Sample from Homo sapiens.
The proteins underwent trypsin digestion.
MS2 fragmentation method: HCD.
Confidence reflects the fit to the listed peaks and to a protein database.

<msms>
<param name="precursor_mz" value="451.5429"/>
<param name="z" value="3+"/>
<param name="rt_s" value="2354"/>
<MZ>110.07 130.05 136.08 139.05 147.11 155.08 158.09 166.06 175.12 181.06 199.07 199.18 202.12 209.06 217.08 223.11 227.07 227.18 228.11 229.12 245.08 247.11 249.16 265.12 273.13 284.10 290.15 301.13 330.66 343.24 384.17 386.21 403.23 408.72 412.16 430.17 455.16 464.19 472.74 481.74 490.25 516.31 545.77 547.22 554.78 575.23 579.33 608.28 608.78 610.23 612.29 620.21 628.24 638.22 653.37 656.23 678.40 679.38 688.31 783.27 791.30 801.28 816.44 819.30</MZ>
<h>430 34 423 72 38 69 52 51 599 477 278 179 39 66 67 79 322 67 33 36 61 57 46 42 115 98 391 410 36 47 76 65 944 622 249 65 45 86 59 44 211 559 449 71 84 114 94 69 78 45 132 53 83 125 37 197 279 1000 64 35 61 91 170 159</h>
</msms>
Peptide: EDQ[Deamidated]YHYLLDR
Match probability: 99%
Molecular formula: C60H85N15O21; Precursor mass error: +1.8 ppm; Bonds covered: 9 of 9; Protein match: Plasma serine protease inhibitor (SERPINA5, P05154); Location: 239-248; Species: Homo sapiens; Precursor neutral mass: 1351.607 Da; Order not fixed by the main ion series: none
Peak annotations: 110.07 imm H; 136.08 imm Y; 158.09 y1-NH3; 175.12 y1; 199.18 int LL-CO; 202.12 y3++; 217.08 a2; 227.07 b2-H2O; 227.18 int LL; 229.12 int LD; 245.08 b2; 273.13 int YH-CO; 290.15 y2; 301.13 int YH; 386.21 y3-NH3; 403.23 y3; 408.72 y6++; 430.17 int Q[Deamidated]YH; 464.19 int YHY; 481.74 y7-NH3++; 490.25 y7++; 516.31 y4; 545.77 y8-H2O++; 554.78 y8++; 612.29 y9++; 656.23 b5-H2O; 679.38 y5; 816.44 y6; 819.30 b6-H2O